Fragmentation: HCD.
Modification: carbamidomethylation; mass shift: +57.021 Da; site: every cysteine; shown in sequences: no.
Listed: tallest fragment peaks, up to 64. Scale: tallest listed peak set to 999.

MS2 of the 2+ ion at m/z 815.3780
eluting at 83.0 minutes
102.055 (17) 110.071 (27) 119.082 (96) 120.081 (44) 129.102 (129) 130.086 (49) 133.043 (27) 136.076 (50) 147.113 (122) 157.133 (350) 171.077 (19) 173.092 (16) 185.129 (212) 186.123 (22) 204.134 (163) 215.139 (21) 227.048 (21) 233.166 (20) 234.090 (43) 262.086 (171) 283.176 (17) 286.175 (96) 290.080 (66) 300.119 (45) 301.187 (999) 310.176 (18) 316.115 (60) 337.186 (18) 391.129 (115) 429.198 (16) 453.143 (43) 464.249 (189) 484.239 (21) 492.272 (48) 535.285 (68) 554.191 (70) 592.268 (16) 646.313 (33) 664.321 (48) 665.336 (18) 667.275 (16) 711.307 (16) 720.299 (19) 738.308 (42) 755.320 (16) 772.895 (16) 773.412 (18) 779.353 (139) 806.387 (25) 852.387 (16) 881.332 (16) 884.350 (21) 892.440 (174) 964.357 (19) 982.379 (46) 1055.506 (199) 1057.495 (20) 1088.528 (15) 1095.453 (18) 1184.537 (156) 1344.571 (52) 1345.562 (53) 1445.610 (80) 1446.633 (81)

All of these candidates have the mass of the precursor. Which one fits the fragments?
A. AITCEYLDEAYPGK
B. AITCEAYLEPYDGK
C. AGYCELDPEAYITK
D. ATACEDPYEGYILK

A, namely AITCEYLDEAYPGK.

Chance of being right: 0.99
Fragment matches: 102.06 is imm E; 129.10 is y1-18; 130.09 is y1-17; 133.04 is imm C(cam); 136.08 is imm Y; 147.11 is y1; 157.13 is a2; 185.13 is b2; 186.12 is y2-18; 204.13 is y2; 215.14 is IT internal; 234.09 is TC-28 internal; 262.09 is TC internal; 283.18 is y3-18; 286.18 is b3; 290.08 is CE internal; 301.19 is y3; 316.12 is DEA internal; 391.13 is TCE internal; 429.20 is LDEA internal; 453.14 is CEY internal; 464.25 is y4; 535.29 is y5; 554.19 is TCEY internal; 646.31 is y6-18; 664.32 is y6; 720.30 is b6-18; 738.31 is b6; 779.35 is y7; 806.39 is precursor-18^2+; 892.44 is y8; 1055.51 is y9; 1095.45 is b9; 1184.54 is y10; 1344.57 is y11; 1445.61 is y12